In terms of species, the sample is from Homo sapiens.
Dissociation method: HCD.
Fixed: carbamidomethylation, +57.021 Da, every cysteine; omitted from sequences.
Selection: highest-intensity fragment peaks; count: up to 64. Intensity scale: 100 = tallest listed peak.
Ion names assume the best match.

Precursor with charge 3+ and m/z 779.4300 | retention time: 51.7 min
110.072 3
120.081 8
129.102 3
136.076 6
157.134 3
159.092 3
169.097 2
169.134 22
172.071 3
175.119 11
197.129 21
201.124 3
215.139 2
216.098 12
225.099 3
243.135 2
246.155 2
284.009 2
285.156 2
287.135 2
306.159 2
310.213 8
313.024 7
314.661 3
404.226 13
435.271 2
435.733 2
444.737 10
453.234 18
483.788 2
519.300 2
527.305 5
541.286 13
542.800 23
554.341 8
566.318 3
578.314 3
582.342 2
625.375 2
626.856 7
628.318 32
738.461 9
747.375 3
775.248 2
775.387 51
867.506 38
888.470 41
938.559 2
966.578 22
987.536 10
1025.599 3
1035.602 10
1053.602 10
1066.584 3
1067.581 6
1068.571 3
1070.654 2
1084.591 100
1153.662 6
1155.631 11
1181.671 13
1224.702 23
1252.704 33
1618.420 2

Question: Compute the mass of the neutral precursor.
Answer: Multiplying (m/z − 1.00728) by 3 gives a neutral mass of 2335.268 Da.

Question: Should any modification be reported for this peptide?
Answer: The answer is no.

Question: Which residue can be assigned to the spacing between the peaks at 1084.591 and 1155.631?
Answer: Delta = 71.040; match: alanine (A) (residue mass 71.037).

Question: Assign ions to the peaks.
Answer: 175.119 y1, 246.155 y2, 404.226 y4, 541.286 y5, 628.318 y6, 314.661 y6(2+), 775.387 y7, 888.470 y8, 444.737 y8(2+), 987.536 y9, 1084.591 y10, 542.800 y10(2+), 1155.631 y11, 578.314 y11(2+), 554.341 b5, 738.461 b7, 867.506 b8, 966.578 b9, 483.788 b9(2+), 1053.602 b10, 527.305 b10(2+), 1181.671 b11, 1252.704 b12, 626.856 b12(2+), 435.733 y8-H2O(2+), 1066.584 y10-H2O, 1067.581 y10-NH3, 1035.602 b10-H2O, 582.342 b11-H2O(2+), 169.097 AP internal, 169.134 PV-CO internal, 197.129 PV internal, 215.139 LE-CO internal, 216.098 SQ internal, 225.099 SH internal, 243.135 LE internal, 287.135 SQA internal, 310.213 PVI internal, 110.072 H immonium, 120.081 F immonium

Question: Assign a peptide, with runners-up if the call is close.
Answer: AVARRALEVSQAPVIFSHSAAR - 0.90